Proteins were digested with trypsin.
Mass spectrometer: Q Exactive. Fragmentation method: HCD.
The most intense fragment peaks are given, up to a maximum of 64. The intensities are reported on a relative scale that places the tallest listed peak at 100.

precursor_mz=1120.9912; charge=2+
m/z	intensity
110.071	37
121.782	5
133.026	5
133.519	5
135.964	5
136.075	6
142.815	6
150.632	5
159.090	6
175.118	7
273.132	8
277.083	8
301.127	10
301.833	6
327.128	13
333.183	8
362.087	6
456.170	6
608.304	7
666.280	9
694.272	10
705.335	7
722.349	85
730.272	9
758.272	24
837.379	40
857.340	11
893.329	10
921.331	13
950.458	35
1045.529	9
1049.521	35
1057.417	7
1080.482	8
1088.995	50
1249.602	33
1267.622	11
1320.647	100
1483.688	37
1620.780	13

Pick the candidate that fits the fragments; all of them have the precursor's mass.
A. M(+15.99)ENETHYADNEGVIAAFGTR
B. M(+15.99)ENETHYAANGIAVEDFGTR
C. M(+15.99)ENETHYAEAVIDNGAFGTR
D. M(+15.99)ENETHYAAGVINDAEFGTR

M(+15.99)ENETHYAEAVIDNGAFGTR, choice C. b and y ions matched: 8 for A, 8 for B, 13 for C and 8 for D.

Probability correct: 99%
Assignments: 110.071 (Imm-H); 136.075 (Imm-Y); 175.118 (y1); 273.132 (int(HY-CO)); 277.083 (b2); 301.127 (int(HY)); 327.128 (b3-CH4SO); 333.183 (y3); 456.170 (b4-CH4SO); 608.304 (y6); 694.272 (b6-CH4SO); 705.335 (y7-NH3); 722.349 (y7); 730.272 (a6); 758.272 (b6); 837.379 (y8); 921.331 (b7); 950.458 (y9); 1049.521 (y10); 1057.417 (b9-CH4SO); 1249.602 (y12); 1320.647 (y13); 1483.688 (y14); 1620.780 (y15)